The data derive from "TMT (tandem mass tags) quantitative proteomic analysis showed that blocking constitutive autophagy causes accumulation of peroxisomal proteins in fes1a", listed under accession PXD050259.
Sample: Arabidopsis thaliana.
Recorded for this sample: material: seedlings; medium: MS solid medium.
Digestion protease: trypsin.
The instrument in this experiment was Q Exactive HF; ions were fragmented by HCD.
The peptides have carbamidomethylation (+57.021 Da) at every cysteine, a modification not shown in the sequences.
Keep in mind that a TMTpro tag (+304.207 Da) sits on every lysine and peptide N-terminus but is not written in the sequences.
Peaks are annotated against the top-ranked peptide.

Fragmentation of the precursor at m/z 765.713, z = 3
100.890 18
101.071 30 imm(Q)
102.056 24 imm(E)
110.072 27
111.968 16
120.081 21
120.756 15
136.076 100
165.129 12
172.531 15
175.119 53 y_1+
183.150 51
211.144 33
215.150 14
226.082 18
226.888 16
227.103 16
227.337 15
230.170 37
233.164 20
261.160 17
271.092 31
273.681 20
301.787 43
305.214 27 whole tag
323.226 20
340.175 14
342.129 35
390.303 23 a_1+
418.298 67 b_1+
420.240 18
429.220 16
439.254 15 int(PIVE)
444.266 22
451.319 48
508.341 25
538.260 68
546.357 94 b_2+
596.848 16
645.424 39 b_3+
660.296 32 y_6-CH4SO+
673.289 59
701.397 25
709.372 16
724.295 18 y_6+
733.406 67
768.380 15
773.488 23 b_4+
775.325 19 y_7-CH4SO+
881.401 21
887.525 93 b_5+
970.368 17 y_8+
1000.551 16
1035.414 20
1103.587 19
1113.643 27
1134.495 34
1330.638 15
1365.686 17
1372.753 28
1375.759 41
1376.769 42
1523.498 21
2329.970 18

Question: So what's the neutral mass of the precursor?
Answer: 2294.117 Da, i.e. (m/z − 1.00728) × 3.

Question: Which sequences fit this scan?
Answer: IQVQNPIVEMDGDEM[Oxidation]TR (confidence 95%)

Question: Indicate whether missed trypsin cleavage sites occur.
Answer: None were missed.

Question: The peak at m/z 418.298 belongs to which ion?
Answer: The ion at m/z 418.298 is b_1+, corresponding to the first residue (I), charge 1+.